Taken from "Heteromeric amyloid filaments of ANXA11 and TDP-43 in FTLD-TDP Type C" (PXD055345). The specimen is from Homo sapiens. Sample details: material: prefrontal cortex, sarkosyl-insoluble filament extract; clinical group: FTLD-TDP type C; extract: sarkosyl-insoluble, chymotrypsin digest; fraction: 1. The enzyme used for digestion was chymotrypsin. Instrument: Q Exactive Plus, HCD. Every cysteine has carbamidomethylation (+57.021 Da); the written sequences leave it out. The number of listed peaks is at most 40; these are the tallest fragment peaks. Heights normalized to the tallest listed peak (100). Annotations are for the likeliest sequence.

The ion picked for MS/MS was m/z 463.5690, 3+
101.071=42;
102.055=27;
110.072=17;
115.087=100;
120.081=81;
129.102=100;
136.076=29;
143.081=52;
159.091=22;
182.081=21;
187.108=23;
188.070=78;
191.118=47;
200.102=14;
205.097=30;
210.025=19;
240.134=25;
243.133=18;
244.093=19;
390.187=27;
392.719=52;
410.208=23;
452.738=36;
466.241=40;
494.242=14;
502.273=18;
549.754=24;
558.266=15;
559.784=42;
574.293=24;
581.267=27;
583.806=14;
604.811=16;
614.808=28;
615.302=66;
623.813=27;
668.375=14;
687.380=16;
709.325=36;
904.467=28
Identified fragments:
ion	m/z
a2	115.087
y10-NH3²⁺	615.302
b2	143.081
Imm-Q	101.071
y9²⁺	559.784
y7²⁺	452.738
y7	904.467
y10-H2O²⁺	614.808
y10²⁺	623.813
Imm-E	102.055
y2-H2O	243.133
y8²⁺	502.273
Interpretation: AAQDVAQRCKEL - 0.90
Elemental formula: C56H97N19O20S
Theoretical neutral mass: 1387.6878 Da
Share of listed intensity explained: 36%
Bonds covered: 4 of 11
Protein: Small ribosomal subunit protein uS11 (RPS14, P62263)
Location: 77-88
Protein's organism: Homo sapiens
Neutral mass: 1387.685 Da